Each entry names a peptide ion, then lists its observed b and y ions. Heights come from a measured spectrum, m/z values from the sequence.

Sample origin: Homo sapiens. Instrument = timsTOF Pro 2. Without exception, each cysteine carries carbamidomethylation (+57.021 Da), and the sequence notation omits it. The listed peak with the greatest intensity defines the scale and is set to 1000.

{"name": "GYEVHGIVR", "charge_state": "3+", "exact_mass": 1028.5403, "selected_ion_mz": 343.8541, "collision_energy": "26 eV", "Mz": [274.187,291.180,340.714,387.271,405.235,444.293,581.352,586.262,680.420,809.463], "RelativeIntensity": [267,305,201,257,285,588,1000,125,242,165], "label": ["y2+","y5++","y6++","y3+","y7++","y4+","y5+","b5+","y6+","y7+"]}

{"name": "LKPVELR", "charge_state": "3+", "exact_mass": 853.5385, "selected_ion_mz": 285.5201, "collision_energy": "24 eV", "Mz": [242.186,288.203,307.187,417.246,516.314,613.367], "RelativeIntensity": [568,414,1000,420,420,599], "label": ["b2+","y2+","y5++","y3+","y4+","y5+"]}

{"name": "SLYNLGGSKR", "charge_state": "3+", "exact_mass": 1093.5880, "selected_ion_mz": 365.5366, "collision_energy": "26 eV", "Mz": [201.123,303.214,309.190,364.187,390.246,447.267,447.743,504.285,504.289,617.373,648.335,731.416,894.479], "RelativeIntensity": [336,184,268,130,347,47,289,804,1000,611,128,291,98], "label": ["b2+","y2+","y6++","b3+","y3+","y4+","y8++","y9++","y5+","y6+","b6+","y7+","y8+"]}

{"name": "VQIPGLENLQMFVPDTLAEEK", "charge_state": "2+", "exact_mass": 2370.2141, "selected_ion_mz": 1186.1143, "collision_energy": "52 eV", "Mz": [476.235,495.293,608.377,737.419,902.447,1001.515,1148.583,1279.624,1370.714,1469.782,1520.766], "RelativeIntensity": [428,901,791,1000,439,110,571,571,396,692,505], "label": ["y4+","b5+","b6+","b7+","y8+","y9+","y10+","y11+","b12+","b13+","y13+"]}

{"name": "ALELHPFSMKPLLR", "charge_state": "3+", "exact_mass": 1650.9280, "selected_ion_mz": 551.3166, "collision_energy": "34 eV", "Mz": [401.287,498.340,564.314,669.889,757.475,844.507,991.576,1088.629], "RelativeIntensity": [1000,720,234,738,766,206,327,570], "label": ["y3+","y4+","b5+","y11++","y6+","y7+","y8+","y9+"]}

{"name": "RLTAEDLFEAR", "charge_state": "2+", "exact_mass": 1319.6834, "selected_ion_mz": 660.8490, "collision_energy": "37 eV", "Mz": [246.156,442.277,522.267,571.320,635.351,686.347,750.378,799.431,879.421,946.499,950.458,1051.505,1075.542,1146.579,1164.589], "RelativeIntensity": [1000,500,373,214,322,597,362,673,444,888,296,454,561,316,357], "label": ["y2+","b4+","y4+","b5+","y5+","b6+","y6+","b7+","y7+","b8+","y8+","y9+","b9+","b10+","y10+"]}

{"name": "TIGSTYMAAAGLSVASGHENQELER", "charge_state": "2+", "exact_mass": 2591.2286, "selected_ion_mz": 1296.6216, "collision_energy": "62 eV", "Mz": [546.288,788.390,896.418,917.432,1054.491,1111.513,1368.650,1455.682], "RelativeIntensity": [261,761,348,630,543,1000,565,120], "label": ["y4+","y6+","b9+","y7+","y8+","y9+","y12+","y13+"]}

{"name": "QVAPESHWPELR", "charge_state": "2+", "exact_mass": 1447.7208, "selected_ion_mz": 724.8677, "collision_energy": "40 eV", "Mz": [288.203,514.298,525.267,612.299,700.378,749.358,837.437,924.469,935.437,1053.511,1150.564,1221.601], "RelativeIntensity": [757,439,514,140,402,1000,654,785,626,589,458,374], "label": ["y2+","y4+","b5+","b6+","y5+","b7+","y6+","y7+","b8+","y8+","y9+","y10+"]}